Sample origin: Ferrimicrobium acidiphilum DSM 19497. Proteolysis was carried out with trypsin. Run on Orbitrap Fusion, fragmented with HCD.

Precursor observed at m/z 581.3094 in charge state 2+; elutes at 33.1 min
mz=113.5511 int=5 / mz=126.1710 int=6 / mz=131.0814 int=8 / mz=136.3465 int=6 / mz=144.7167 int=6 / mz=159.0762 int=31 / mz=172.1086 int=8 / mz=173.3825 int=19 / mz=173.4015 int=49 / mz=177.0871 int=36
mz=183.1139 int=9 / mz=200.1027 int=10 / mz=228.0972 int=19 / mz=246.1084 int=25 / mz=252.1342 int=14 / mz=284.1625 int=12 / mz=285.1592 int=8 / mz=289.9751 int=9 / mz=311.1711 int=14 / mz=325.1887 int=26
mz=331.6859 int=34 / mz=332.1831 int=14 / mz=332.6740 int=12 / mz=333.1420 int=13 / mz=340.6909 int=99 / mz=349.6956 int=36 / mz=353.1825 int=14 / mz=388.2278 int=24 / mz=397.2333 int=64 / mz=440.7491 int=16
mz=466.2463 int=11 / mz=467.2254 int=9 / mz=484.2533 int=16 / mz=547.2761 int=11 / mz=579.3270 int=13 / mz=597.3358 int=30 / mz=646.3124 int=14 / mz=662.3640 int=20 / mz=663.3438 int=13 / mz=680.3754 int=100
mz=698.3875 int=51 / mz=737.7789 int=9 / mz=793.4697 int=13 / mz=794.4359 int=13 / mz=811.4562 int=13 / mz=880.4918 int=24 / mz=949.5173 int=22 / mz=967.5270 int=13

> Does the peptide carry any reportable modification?
No, nothing to report.

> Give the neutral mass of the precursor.
By the relation M = (m/z − 1.00728) × 2, M is 1160.604 Da.

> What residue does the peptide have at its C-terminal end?
Serine (S).

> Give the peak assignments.
177.0871 y2+ +AS, 200.1027 b2+ +QA, 484.2533 b5+ +GIN, 597.3358 b6+ +I, 698.3875 b7+ +T, 811.4562 b8+ +L, 159.0762 y2-H2O+, 246.1084 y3-H2O+, 333.1420 y4-H2O+, 547.2761 y6-H2O+, 353.1825 b4-NH3+, 466.2463 b5-H2O+, 467.2254 b5-NH3+, 579.3270 b6-H2O+, 680.3754 b7-H2O+, 793.4697 b8-H2O+, 794.4359 b8-NH3+, 880.4918 b9-H2O+, 967.5270 b10-H2O+, 172.1086 a2+

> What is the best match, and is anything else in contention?
QAGINITLSSAS, 99%